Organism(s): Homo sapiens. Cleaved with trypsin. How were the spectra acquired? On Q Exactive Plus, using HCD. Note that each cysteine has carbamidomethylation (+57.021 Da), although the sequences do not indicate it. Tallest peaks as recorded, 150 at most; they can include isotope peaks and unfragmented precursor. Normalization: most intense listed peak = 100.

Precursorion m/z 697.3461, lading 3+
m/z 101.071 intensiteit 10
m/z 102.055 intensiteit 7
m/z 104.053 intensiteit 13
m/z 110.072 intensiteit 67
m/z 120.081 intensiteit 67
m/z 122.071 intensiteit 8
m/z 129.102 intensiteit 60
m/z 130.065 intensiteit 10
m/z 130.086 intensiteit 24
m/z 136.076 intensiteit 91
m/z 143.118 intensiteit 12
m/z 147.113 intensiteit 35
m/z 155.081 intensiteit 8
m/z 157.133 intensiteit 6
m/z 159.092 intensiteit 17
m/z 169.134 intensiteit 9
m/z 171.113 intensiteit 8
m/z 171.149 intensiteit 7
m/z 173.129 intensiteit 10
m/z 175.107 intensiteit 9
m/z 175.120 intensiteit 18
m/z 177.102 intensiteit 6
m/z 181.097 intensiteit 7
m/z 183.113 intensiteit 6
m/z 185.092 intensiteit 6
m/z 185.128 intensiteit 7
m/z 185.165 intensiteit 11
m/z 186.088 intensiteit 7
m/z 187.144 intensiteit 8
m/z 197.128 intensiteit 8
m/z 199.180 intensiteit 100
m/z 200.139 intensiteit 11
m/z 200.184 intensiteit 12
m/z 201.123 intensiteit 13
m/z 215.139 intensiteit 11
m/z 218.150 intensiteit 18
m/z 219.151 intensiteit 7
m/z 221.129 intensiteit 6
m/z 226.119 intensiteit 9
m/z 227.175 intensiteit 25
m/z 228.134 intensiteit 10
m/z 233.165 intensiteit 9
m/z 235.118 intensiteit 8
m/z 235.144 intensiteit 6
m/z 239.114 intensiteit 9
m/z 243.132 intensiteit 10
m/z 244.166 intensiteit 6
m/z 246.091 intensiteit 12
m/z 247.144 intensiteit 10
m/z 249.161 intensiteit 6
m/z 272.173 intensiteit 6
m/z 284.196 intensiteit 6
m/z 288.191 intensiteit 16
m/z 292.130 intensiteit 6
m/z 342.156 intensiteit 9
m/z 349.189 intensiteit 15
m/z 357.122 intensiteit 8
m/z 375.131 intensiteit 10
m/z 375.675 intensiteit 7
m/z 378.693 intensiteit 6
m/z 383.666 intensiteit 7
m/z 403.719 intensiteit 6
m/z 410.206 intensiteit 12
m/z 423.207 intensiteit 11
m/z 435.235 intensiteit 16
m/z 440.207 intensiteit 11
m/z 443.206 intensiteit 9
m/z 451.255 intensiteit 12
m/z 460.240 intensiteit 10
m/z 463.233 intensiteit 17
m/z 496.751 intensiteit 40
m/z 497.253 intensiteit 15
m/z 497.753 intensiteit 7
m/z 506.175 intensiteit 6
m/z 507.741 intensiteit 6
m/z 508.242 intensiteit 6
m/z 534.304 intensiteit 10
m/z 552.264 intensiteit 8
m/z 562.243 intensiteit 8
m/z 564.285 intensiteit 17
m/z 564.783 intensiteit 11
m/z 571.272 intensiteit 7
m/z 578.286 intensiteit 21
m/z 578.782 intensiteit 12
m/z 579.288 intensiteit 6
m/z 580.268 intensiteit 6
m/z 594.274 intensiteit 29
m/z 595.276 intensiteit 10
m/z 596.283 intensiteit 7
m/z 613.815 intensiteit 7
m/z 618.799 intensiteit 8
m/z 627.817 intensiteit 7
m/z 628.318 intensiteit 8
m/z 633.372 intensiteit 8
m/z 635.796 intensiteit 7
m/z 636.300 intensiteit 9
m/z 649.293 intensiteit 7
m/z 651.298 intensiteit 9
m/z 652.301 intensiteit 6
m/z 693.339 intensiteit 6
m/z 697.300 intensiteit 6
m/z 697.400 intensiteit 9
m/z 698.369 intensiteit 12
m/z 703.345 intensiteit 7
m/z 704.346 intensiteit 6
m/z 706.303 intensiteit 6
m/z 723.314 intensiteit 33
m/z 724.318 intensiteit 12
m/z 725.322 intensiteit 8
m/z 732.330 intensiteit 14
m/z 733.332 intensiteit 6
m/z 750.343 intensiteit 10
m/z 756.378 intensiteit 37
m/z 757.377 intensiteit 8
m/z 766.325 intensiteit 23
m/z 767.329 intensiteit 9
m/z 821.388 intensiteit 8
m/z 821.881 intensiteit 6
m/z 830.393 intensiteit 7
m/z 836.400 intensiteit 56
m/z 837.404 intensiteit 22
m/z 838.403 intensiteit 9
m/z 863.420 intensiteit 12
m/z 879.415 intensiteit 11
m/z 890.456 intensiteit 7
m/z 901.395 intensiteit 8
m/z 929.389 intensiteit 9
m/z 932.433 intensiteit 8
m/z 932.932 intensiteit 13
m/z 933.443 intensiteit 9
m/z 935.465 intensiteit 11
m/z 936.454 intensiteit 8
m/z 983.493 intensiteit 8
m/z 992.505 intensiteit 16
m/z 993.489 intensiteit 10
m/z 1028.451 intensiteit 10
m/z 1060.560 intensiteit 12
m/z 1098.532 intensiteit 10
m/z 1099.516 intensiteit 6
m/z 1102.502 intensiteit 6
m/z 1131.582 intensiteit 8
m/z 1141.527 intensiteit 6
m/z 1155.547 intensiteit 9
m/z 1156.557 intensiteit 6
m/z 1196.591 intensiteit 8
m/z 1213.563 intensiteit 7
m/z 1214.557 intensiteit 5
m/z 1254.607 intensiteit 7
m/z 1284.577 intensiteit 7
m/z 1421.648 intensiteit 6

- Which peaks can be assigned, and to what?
  147.113 y1 +K, 218.150 y2 +A, 349.189 y3 +M, 463.233 y4 +N, 594.274 y5 +M, 723.314 y6 +E, 836.400 y7 +L, 935.465 y8 +V, 1098.532 y9 +Y, 1213.563 y10 +D, 1284.577 y11 +A, 1421.648 y12 +H, 830.393 y14^2 +HT, 932.433 y16^2 +GF, 227.175 b2 +LL, 284.196 b3 +G, 403.719 b7^2, 992.505 b9 +AD, 496.751 b9^2, 1155.547 b10 +Y, 578.286 b10^2, 1254.607 b11 +V, 627.817 b11^2, 129.102 y1-H2O, 130.086 y1-NH3, 200.139 y2-H2O, 201.123 y2-NH3, 821.388 y14-H2O^2, 199.180 a2, 143.118 int(LG-CO), 171.113 int(LG), 215.139 int(LE-CO), 239.114 int(HT), 243.132 int(LE), 246.091 int(MN), 342.156 int(GFH), 357.122 int(EMN-H2O), 375.131 int(EMN), 443.206 int(GFHT), 506.175 int(EMNM), 102.055 imm E, 104.053 imm M, 110.072 imm H, 120.081 imm F, 136.076 imm Y, 200.184 a2 13C, 219.151 y2 13C, 497.253 b9^2 13C, 497.753 b9^2 13C2, 578.782 b10^2 13C, 579.288 b10^2 13C2, 595.276 y5 13C, 596.283 y5 13C2, 628.318 b11^2 13C, 724.318 y6 13C, 725.322 y6 13C2, 837.404 y7 13C, 838.403 y7 13C2, 932.932 y16^2 13C, 1156.557 b10 13C, 1214.557 y10 13C

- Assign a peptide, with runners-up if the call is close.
  #1 LLGFHTHADYVLEMNMAK - high

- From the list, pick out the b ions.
  b2, b3, b7, b9, b10 and b11.

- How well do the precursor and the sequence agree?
  The calculated value is m/z 697.3448, and the resulting error is +1.9 ppm.

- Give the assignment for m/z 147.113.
  The identity of the m/z 147.113 peak is y1: the last residue (K), charge 1+.